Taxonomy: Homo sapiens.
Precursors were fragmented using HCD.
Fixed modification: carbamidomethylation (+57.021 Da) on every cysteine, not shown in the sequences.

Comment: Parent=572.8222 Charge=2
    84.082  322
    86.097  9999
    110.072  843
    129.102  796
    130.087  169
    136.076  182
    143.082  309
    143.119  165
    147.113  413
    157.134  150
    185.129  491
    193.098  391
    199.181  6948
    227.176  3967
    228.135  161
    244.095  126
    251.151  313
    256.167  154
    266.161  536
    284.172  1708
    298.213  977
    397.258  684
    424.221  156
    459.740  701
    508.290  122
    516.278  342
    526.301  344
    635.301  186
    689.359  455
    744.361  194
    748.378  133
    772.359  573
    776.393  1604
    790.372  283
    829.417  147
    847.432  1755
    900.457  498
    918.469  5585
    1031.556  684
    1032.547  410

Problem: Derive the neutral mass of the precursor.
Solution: 1143.630 Da, where the mass equals 2 times (m/z − 1.00728).

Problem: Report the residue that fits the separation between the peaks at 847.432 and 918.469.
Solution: The residue matching the gap of 71.037 is alanine (A), residue mass 71.037.

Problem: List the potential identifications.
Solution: ILAASYELHK
Assignment confidence: 99%

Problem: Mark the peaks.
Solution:
immonium K-NH3: 84.082
immonium L/I: 86.097
immonium H: 110.072
y1-H2O: 129.102
y1-NH3: 130.087
immonium Y: 136.076
int. AA: 143.082
y1: 147.113
int. LA-CO: 157.134
int. LA: 185.129
a2: 199.181
b2: 227.176
int. LH: 251.151
int. LAA: 256.167
y2-H2O: 266.161
y2: 284.172
b3: 298.213
y3: 397.258
y7(2+): 424.221
y8(2+): 459.740
y4-H2O: 508.290
y9(2+): 516.278
y4: 526.301
y5: 689.359
b7: 748.378
y6: 776.393
y7-H2O: 829.417
y7: 847.432
y8-H2O: 900.457
y8: 918.469
y9: 1031.556

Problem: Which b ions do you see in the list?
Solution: b2, b3 and b7.

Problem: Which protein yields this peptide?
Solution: Spectrin beta chain, non-erythrocytic 1 (SPTBN1, Q01082), residues 1800 to 1809.

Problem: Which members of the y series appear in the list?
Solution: y1, y2, y3, y4, y5, y6, y7, y8 and y9.

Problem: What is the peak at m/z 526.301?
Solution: The peak at m/z 526.301 is y4: the last 4 residues (ELHK), charge 1+.